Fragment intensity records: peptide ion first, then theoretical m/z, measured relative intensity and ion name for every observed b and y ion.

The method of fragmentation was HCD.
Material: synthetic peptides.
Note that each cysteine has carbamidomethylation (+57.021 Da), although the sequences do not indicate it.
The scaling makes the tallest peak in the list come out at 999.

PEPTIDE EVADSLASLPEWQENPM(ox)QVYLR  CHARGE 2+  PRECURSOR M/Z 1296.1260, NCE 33
175.1190 340 y1
229.1183 227 b2
288.2030 159 y2
300.1554 136 b3
415.1823 159 b4
451.2664 681 y3
502.2144 250 b5
550.3348 340 y4
615.2985 318 b6
678.3933 182 y5
686.3356 68 b7
773.3676 91 b8
922.4815 613 y7
1036.5244 340 y8
1165.5670 182 y9
1293.6256 204 y10
1479.7050 159 y11
1705.8003 999 y13
1905.9164 68 y15

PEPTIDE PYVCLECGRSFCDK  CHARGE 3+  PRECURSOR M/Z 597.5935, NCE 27
147.1128 100 y1
261.1234 350 b2
262.1397 30 y2
360.1918 80 b3
422.1704 20 y3
515.2157 50 y8^2
520.2224 50 b4
579.7369 60 y9^2
633.3065 20 b5
636.2790 120 y10^2
716.2943 609 y11^2
762.3491 10 b6
765.8286 999 y12^2
822.8338 50 b13^2
847.3602 549 y13^2
1029.4241 30 y8
1158.4667 30 y9
1271.5507 20 y10
1431.5814 20 y11

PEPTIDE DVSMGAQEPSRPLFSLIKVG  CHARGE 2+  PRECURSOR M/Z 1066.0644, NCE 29
215.1026 70 b2
302.1347 140 b3
303.2027 480 y3
416.2867 90 y4
490.1966 80 b5
529.3708 20 y5
561.2337 100 b6
579.7640 10 b11^2
616.4028 50 y6
684.8325 10 b13^2
689.2923 70 b7
758.3666 70 b14^2
785.9512 30 y14^2
801.8827 180 b15^2
818.3349 180 b8
821.4698 30 y15^2
858.4247 120 b16^2
914.9667 150 b17^2
959.0168 100 y18^2
973.6081 30 y9
979.0142 60 b18^2
1008.5510 120 y19^2
1028.5485 999 b19^2
1158.5208 110 b11
1313.7939 150 y12
1368.6576 40 b13
1442.8365 20 y13
1515.7261 20 b14
1570.8951 20 y14

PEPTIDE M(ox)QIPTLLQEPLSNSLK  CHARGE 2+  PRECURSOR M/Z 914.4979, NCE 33
147.1128 30 y1
260.1969 20 y2
276.1013 899 b2
347.2289 30 y3
389.1853 999 b3
461.2718 30 y4
548.3038 70 y5
587.2858 20 b5
661.3879 20 y6
700.3698 30 b6
720.4089 60 y13^2
758.4407 420 y7
776.9509 20 y14^2
813.4539 10 b7
887.4833 100 y8
1015.5419 90 y9
1128.6259 130 y10
1241.7100 50 y11
1342.7577 30 y12
1439.8104 579 y13
1552.8945 30 y14

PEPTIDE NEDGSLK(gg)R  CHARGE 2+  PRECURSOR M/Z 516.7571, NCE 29
175.1190 170 y1
244.0928 330 b2
337.7008 40 y5^2
359.1198 80 b3
417.2568 140 y2
459.7356 110 y7^2
530.3409 130 y3
617.3729 100 y4
674.3944 400 y5
789.4213 999 y6
918.4639 40 y7

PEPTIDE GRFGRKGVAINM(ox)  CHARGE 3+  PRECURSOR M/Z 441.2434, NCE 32
166.0532 384 y1
214.1299 38 b2
280.0962 115 y2
380.2223 19 b7^2
429.7565 96 b8^2
465.2750 788 b9^2
521.8171 480 b10^2
578.8385 999 b11^2
929.5428 19 b9

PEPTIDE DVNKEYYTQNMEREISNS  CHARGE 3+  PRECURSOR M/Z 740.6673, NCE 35
106.0499 390 y1
215.1026 999 b2
220.0928 320 y2
229.1239 160 b4^2
307.1248 150 y3
329.1456 240 b3
457.2405 130 b4
507.2324 100 b8^2
586.2831 649 b5
705.3526 250 y6
749.3464 539 b6
834.3952 330 y7
900.8965 280 b14^2
912.4098 210 b7
957.4385 80 b15^2
965.4357 170 y8
1079.4786 240 y9

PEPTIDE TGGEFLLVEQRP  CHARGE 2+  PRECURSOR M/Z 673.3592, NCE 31
116.0706 40 y1
159.0764 160 b2
216.0979 230 b3
272.1717 100 y2
345.1405 310 b4
400.2303 280 y3
492.2089 170 b5
529.2729 500 y4
605.2930 150 b6
628.3413 739 y5
718.3770 60 b7
741.4254 999 y6
817.4454 10 b8
854.5094 599 y7
1001.5778 450 y8
1130.6205 40 y9
1187.6418 70 y10
1244.6633 30 y11

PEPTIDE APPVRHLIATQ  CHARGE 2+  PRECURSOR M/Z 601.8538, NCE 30
147.0764 430 y1
169.0972 380 b2
248.1241 440 y2
319.1612 230 y3
386.2348 350 b7^2
442.7769 420 b8^2
469.2825 150 y8^2
478.2954 440 b9^2
517.8089 80 y9^2
528.8193 290 b10^2
566.3353 609 y10^2
658.3784 120 b6
771.4624 260 b7
884.5465 480 b8
955.5836 300 b9
1034.6106 999 y9
1056.6312 80 b10

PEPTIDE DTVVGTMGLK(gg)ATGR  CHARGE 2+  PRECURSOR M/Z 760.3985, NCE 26
175.1190 40 y1
217.0819 60 b2
232.1404 70 y2
316.1503 340 b3
333.1881 70 y3
404.2252 130 y4
415.2187 140 b4
472.2402 50 b5
524.7820 50 y9^2
553.2928 160 y10^2
573.2878 60 b6
602.8270 380 y11^2
646.3631 140 y5
652.3612 100 y12^2
759.4471 100 y6
761.3498 40 b8
816.4686 430 y7
874.4339 40 b9
947.5091 320 y8
1048.5568 210 y9
1105.5782 999 y10
1116.5718 40 b10
1187.6089 40 b11
1204.6466 310 y11
1303.7151 40 y12

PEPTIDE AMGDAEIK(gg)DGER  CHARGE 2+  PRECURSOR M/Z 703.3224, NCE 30
175.1190 160 y1
203.0849 280 b2
260.1064 100 b3
304.1616 90 y2
361.1830 320 y3
375.1333 160 b4
446.1704 90 b5
476.2100 380 y4
516.2595 140 y8^2
573.7729 100 y9^2
575.2130 110 b6
602.2836 230 y10^2
667.8039 220 y11^2
718.3478 999 y5
831.4319 739 y6
960.4745 669 y7
1031.5116 539 y8
1146.5386 200 y9
1203.5601 959 y10